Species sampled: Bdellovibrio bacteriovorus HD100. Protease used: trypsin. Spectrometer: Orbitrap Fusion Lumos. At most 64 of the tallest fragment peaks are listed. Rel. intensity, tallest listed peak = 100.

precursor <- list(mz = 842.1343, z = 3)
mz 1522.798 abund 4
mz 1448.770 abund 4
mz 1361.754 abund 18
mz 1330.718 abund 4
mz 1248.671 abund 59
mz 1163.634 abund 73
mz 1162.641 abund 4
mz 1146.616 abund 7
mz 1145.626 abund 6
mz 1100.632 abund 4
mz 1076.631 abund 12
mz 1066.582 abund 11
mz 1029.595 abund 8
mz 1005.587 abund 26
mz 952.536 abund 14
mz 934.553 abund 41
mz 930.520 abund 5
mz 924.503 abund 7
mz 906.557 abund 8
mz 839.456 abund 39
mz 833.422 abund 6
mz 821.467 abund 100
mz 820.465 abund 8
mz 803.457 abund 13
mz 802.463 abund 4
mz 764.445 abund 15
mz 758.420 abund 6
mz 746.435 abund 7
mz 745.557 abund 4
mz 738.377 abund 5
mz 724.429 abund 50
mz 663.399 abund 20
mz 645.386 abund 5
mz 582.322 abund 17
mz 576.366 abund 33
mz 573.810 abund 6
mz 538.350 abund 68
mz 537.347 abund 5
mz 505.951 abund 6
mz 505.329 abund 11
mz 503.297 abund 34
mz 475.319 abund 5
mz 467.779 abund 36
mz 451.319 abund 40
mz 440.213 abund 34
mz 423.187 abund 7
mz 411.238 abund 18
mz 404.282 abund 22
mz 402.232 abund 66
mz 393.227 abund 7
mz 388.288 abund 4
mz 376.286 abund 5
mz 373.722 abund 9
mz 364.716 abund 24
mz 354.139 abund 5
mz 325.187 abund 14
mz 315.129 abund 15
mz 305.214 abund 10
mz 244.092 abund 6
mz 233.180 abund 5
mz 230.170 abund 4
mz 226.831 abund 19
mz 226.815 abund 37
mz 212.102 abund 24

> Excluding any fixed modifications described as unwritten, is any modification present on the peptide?
Modified: yes (a TMTpro tag on the N-terminus and a TMTpro tag on K19).

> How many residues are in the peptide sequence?
Number of residues: 19.

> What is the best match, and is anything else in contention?
(+304.21)-VTASTGLAAGDIPNLDWSK(+304.21) (99%)

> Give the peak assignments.
212.102 internal-PN; 244.092 internal-AGD; 305.214 cleaved tag; 315.129 internal-AAGD; 325.187 internal-IPN; 376.286 a1; 404.282 b1; 440.213 internal-DIPN; 451.319 y1; 505.329 b2; 538.350 y2; 573.810 y7-NH3(2+); 576.366 b3; 582.322 y7(2+); 645.386 b4-H2O; 663.399 b4; 724.429 y3; 746.435 b5-H2O; 764.445 b5; 803.457 b6-H2O; 821.467 b6; 839.456 y4; 906.557 a7; 934.553 b7; 952.536 y5; 1005.587 b8; 1066.582 y6; 1076.631 b9; 1145.626 y7-H2O; 1146.616 y7-NH3; 1163.634 y7; 1248.671 b11; 1361.754 b12; 1448.770 y10

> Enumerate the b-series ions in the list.
b1, b2, b3, b4, b5, b6, b7, b8, b9, b11 and b12.

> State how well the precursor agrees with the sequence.
m/z calculated: 842.1349. Resulting error: -0.8 ppm.

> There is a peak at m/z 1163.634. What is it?
m/z 1163.634, ion y7, the last 7 residues (PNLDWSK), charge 1+.

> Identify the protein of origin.
Cell wall surface anchor family protein (Bd2582, Q6MK32), residues 551 to 569.